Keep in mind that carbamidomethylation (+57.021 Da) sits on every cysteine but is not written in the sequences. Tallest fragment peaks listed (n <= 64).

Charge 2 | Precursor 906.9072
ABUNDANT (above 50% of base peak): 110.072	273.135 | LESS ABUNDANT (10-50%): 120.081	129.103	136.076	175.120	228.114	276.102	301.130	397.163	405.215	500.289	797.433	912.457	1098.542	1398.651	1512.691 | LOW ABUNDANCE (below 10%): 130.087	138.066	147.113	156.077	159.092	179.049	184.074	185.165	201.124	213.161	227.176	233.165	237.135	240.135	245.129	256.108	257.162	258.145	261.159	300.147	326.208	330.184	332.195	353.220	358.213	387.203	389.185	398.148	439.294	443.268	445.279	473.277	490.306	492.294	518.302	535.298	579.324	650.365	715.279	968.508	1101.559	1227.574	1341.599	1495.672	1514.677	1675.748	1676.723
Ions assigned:
- 175.120: y1 +R
- 492.294: y4 +AFV
- 579.324: y5 +S
- 650.365: y6 +A
- 797.433: y7 +F
- 912.457: y8 +D
- 1098.542: y9 +W
- 1227.574: y10 +E
- 1398.651: y12 +GN
- 1512.691: y13 +N
- 1675.748: y14 +Y
- 301.130: b2 +HY
- 715.279: b6
- 257.162: y2-NH3
- 1495.672: y13-NH3
- 397.163: b3-H2O
- 398.148: b3-NH3
- 273.135: a2
- 405.215: int. SAFV
- 110.072: imm. H
- 120.081: imm. F
- 136.076: imm. Y
- 159.092: imm. W
Suggested sequence: HYNGNEWDFASAFVR (confidence 99%)
Mods: none
Matched intensity: 59%
Bonds covered: 11 of 14
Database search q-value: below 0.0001
Source protein: 5-oxoprolinase (NCU04569, V5INS7)

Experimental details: Taxonomy: Neurospora crassa. Sample conditions: strain: FGSC 2489; genotype: wild type; medium: Vogel's salts, pre-grown on 2% sucrose; treatment: cellobiose; dose: 0.5%; time: 2 minute. Proteins were proteolysed with trypsin. Instrument | Q Exactive.